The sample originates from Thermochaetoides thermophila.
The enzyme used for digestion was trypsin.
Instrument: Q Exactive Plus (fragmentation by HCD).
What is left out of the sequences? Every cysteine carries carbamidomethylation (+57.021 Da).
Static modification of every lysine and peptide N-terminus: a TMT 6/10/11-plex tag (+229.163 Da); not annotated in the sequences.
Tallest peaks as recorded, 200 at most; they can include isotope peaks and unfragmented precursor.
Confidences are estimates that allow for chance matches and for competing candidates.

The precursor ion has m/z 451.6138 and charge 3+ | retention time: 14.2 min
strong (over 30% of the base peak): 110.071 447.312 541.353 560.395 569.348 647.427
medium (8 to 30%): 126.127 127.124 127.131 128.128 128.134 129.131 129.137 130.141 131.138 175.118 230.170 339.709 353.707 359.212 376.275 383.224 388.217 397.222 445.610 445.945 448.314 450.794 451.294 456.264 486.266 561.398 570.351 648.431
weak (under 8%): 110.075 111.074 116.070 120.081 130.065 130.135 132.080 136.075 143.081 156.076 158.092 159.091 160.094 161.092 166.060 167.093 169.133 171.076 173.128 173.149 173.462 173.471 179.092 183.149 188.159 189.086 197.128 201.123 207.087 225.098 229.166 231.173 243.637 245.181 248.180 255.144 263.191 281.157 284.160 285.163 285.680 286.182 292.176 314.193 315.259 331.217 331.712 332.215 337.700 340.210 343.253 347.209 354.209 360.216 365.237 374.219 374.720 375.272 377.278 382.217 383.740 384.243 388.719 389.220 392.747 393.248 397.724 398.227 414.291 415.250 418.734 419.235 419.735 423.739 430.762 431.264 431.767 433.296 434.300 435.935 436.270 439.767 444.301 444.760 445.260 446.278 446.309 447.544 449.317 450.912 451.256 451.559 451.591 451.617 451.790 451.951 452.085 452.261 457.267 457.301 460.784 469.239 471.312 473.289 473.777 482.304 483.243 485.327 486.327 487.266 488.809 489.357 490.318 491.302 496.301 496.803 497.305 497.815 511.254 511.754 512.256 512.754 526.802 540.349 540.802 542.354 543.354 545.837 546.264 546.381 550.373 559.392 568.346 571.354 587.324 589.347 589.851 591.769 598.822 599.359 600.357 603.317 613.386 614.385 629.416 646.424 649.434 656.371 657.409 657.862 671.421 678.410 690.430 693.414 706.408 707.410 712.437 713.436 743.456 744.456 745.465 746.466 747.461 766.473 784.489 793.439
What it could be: {"EPLHSLAK": 0.99}
Theoretical neutral mass: 1351.8229 Da
Precursor error: -2.5 ppm
Explained intensity: 69%
Backbone bonds with an ion: 7 of 7
Protein: Xylanolytic transcriptional activator regulatory domain-containing protein (CTHT_0033500, G0S5T0)
Organism: Chaetomium thermophilum
Precursor neutral mass: 1351.820 Da
Interpreted peaks: 376.275 y(1), 447.312 y(2), 560.395 y(3), 647.427 y(4), 784.489 y(5), 392.747 y(5) 2+, 497.815 y(7) 2+, 332.215 y(7) 3+, 359.212 b(1), 456.264 b(2), 569.348 b(3), 706.408 b(4), 353.707 b(4) 2+, 793.439 b(5), 397.222 b(5) 2+, 629.416 y(4)-H2O, 766.473 y(5)-H2O, 383.740 y(5)-H2O 2+, 488.809 y(7)-H2O 2+, 388.217 b(5)-H2O 2+, 444.760 b(6)-H2O 2+, 331.217 a(1), 541.353 a(3), 678.410 a(4), 445.610 precursor-H2O 3+, 451.617 precursor 3+, 173.128 SL-CO internal, 201.123 SL internal, 207.087 HS-H2O internal, 225.098 HS internal, 110.071 imm H, 230.170 tag ion, 126.127 reporter ion, 127.124 reporter ion, 127.131 reporter ion, 128.128 reporter ion, 128.134 reporter ion, 129.131 reporter ion, 129.137 reporter ion, 130.135 reporter ion, 130.141 reporter ion, 131.138 reporter ion, 111.074 imm H 13C, 231.173 tag ion 13C, 354.209 b(4) 2+ 13C, 360.216 b(1) 13C, 377.278 y(1) 13C, 384.243 y(5)-H2O 2+ 13C, 388.719 b(5)-H2O 2+ 13C, 389.220 b(5)-H2O 2+ 13C2, 393.248 y(5) 2+ 13C, 397.724 b(5) 2+ 13C, 398.227 b(5) 2+ 13C2, 445.260 b(6)-H2O 2+ 13C, 445.945 precursor-H2O 3+ 13C, 446.278 precursor-H2O 3+ 13C2, 448.314 y(2) 13C, 449.317 y(2) 13C2, 451.951 precursor 3+ 13C, 457.267 b(2) 13C, 542.354 a(3) 13C, 543.354 a(3) 13C2, 561.398 y(3) 13C, 570.351 b(3) 13C, 571.354 b(3) 13C2, 648.431 y(4) 13C, 649.434 y(4) 13C2, 707.410 b(4) 13C